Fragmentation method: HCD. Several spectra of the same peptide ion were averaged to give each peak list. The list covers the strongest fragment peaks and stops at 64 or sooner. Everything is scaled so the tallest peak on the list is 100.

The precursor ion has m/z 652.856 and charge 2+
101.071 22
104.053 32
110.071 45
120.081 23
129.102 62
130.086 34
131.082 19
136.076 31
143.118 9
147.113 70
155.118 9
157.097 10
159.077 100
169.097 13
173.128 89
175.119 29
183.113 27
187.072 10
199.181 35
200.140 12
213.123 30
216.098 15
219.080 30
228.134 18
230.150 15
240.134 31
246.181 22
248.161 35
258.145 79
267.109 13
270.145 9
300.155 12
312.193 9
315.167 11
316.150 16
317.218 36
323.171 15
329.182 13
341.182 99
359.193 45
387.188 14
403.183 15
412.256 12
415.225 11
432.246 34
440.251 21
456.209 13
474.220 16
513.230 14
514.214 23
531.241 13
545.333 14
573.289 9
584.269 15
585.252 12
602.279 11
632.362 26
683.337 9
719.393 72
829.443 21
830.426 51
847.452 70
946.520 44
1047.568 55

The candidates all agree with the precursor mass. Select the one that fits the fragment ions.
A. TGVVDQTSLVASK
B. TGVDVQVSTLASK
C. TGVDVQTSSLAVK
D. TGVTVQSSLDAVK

TGVTVQSSLDAVK, listed as D. Matches (b and y ions) = 4 for A, 4 for B, 6 for C and 13 for D.

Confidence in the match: firm
Assignments:
b2: 159.077
b4-H2O: 341.182
b3: 258.145
y7: 719.393
y1: 147.113
y8: 847.452
y1-H2O: 129.102
y10: 1047.568
y8-NH3: 830.426
b4: 359.193
y9: 946.520
y3: 317.218
y4: 432.246
y1-NH3: 130.086
b3-H2O: 240.134
y6: 632.362
y2: 246.181
imm Q: 101.071
y8-H2O: 829.443
b5-H2O: 440.251
a2: 131.082
internal-VQ: 228.134
internal-SLD: 316.150
internal-QS: 216.098
internal-SSLD: 403.183
a3: 230.150
internal-SLDA: 387.188
y5: 545.333
internal-TVQ: 329.182
internal-LDA: 300.155
internal-VQ-CO: 200.140
internal-VQS: 315.167
internal-DA: 187.072
internal-GV: 157.097